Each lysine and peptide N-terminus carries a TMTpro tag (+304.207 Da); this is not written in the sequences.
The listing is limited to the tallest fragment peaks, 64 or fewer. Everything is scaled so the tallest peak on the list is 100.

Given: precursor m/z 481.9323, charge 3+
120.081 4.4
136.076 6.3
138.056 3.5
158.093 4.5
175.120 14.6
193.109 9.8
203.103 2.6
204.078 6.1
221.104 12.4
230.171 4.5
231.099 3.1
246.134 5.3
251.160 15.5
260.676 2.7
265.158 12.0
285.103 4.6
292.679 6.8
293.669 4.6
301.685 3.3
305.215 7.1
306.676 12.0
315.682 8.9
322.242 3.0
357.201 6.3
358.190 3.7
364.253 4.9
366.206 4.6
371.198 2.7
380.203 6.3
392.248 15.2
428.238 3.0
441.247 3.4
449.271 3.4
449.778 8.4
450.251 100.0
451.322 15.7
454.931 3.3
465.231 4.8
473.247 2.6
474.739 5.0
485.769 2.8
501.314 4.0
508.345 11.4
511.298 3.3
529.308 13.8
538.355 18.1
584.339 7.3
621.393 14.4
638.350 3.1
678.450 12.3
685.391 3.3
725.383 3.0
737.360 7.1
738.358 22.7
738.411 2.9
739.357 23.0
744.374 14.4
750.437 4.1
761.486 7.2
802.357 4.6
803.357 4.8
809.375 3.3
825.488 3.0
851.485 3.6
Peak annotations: y1 at 451.322, y2 at 538.355, y3 at 685.391, b1 at 392.248, b2 at 529.308, b2²⁺ at 265.158, b3²⁺ at 315.682, b4²⁺ at 380.203, y2-H2O²⁺ at 260.676, y3-CH4SO at 621.393, y4-CH4SO at 750.437, y5-CH4SO at 851.485, b2-H2O at 511.298, b3-H2O²⁺ at 306.676, b4-H2O²⁺ at 371.198, a1 at 364.253, a2 at 501.314, tag ion at 305.215
Top candidate: SHTEM(ox)SK
Est. probability: 99%
Mods: oxidation on M5 | Elemental formula: C48[13C]14H104N12[15N]4O20S | Mass error: +4.6 ppm | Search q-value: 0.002 | Protein: Rho-associated protein kinase 1 (Rock1, P70335) | Location: 567-573

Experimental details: Biological source: Mus musculus. Conditions of this sample: run type: fraction series; material: hippocampus; fraction: 40. Digestion protease: trypsin. Fragmentation by HCD; spectra measured on Orbitrap Exploris 480.